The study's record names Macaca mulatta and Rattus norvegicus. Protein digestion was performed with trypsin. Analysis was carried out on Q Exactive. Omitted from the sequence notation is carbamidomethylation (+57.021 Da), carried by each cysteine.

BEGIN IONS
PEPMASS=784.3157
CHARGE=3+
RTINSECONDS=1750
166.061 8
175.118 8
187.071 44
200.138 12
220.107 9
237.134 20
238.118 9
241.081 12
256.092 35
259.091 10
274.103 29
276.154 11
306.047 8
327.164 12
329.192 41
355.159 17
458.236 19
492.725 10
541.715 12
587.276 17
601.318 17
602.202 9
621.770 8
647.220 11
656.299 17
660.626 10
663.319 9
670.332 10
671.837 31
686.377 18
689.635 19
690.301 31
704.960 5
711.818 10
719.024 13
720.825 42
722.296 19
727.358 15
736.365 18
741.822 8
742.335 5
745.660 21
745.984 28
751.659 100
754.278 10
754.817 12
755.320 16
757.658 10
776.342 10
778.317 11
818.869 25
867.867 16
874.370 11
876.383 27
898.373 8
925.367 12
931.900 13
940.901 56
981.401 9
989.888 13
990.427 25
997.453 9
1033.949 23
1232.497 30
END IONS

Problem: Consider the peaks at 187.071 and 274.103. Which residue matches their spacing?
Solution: The residue matching the gap of 87.032 is serine (S), residue mass 87.032.

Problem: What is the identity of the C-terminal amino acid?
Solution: That is arginine (R).

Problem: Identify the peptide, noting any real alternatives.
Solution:
1. GESVEDKEHEEGRDS(+79.97)EEGPR: 99%

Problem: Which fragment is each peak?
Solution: 751.659 [parent-H3PO4³⁺], 940.901 [y16-H3PO4²⁺], 187.071 [b2], 329.192 [y3], 256.092 [b3-H2O], 690.301 [y12-H3PO4²⁺], 274.103 [b3], 876.383 [y15-H3PO4²⁺], 990.427 [y17-H3PO4²⁺], 818.869 [y14-H3PO4²⁺], 1033.949 [y18-H3PO4²⁺], 722.296 [y18³⁺], 458.236 [y4], 355.159 [b4-H2O], 587.276 [y5], 656.299 [y6-H3PO4], 755.320 [y13-H3PO4²⁺+i], 989.888 [y16²⁺], 754.817 [y13-H3PO4²⁺], 241.081 [int EE-H2O], 925.367 [y15²⁺], 541.715 [y9²⁺], 778.317 [parent-H2O³⁺], 874.370 [b8], 259.091 [int EE], 754.278 [y6], 492.725 [y9-H3PO4²⁺], 621.770 [y11-H3PO4²⁺], 898.373 [b16-H3PO4²⁺], 741.822 [b13²⁺], 175.118 [y1]